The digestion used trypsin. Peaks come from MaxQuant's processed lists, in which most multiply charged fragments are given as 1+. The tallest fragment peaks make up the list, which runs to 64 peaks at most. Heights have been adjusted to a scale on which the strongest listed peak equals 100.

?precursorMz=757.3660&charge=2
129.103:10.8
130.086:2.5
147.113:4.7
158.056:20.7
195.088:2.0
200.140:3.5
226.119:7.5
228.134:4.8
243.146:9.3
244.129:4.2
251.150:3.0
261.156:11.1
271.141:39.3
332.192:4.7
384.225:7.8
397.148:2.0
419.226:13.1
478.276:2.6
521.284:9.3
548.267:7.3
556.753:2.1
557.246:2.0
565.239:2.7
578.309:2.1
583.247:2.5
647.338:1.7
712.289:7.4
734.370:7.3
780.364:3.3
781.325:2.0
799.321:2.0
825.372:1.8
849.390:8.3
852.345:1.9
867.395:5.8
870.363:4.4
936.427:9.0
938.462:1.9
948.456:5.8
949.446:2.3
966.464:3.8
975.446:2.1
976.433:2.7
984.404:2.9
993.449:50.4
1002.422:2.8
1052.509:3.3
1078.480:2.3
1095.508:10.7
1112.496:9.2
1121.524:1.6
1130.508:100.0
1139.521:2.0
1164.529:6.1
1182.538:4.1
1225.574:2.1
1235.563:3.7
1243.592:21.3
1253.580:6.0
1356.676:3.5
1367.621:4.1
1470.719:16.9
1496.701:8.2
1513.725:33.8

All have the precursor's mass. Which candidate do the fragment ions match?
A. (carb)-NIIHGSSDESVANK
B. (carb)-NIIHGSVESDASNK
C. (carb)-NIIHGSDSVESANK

The answer is C. Matched b and y fragment ions: 19 for A, 18 for B and 25 for C.

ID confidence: 0.85
Annotation: 147.113 -> y1; 261.156 -> y2; 332.192 -> y3; 419.226 -> y4; 548.267 -> y5; 647.338 -> y6; 734.370 -> y7; 849.390 -> y8; 936.427 -> y9; 993.449 -> y10; 1130.508 -> y11; 1243.592 -> y12; 1356.676 -> y13; 158.056 -> b1; 271.141 -> b2; 384.225 -> b3; 521.284 -> b4; 578.309 -> b5; 780.364 -> b7; 867.395 -> b8; 966.464 -> b9; 1095.508 -> b10; 1182.538 -> b11; 1253.580 -> b12; 1367.621 -> b13; 129.103 -> y1-H2O; 130.086 -> y1-NH3; 244.129 -> y2-NH3; 975.446 -> y10-H2O; 1112.496 -> y11-H2O; 556.753 -> y11-H2O 2+; 557.246 -> y11-NH3 2+; 1225.574 -> y12-H2O; 948.456 -> b9-H2O; 949.446 -> b9-NH3; 1078.480 -> b10-NH3; 1164.529 -> b11-H2O; 1235.563 -> b12-H2O; 243.146 -> a2; 1513.725 -> precursor; 195.088 -> internal-HG; 251.150 -> internal-IH; 397.148 -> internal-HGSD